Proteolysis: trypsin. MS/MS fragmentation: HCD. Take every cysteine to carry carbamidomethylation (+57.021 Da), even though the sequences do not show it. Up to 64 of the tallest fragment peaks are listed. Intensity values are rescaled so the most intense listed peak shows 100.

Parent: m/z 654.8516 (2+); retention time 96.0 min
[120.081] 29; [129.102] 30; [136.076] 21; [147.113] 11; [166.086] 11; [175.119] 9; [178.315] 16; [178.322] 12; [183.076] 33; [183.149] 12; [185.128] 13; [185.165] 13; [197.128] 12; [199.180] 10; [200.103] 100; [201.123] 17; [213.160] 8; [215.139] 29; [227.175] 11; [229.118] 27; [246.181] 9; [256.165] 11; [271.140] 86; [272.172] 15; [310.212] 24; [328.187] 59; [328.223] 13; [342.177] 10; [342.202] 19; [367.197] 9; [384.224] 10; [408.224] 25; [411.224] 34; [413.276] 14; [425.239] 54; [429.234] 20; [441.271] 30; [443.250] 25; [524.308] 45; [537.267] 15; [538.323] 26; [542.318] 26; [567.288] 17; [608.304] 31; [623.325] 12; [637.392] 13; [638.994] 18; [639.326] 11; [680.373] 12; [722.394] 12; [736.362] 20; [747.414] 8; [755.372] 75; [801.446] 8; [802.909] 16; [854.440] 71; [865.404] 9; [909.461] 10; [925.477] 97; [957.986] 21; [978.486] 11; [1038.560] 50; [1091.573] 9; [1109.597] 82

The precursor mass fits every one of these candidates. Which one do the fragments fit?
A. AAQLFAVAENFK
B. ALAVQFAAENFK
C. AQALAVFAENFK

C

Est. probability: 99%
Fragment matches: imm(F) at 120.08, y1-H2O+ at 129.10, y1+ at 147.11, b2-NH3+ at 183.08, int. AL at 185.13, b2+ at 200.10, int. ALA at 256.17, b3+ at 271.14, b4-NH3+ at 367.20, b4+ at 384.22, y3+ at 408.22, y4+ at 537.27, y5+ at 608.30, y6+ at 755.37, y7+ at 854.44, y8+ at 925.48, y9+ at 1038.56, y10+ at 1109.60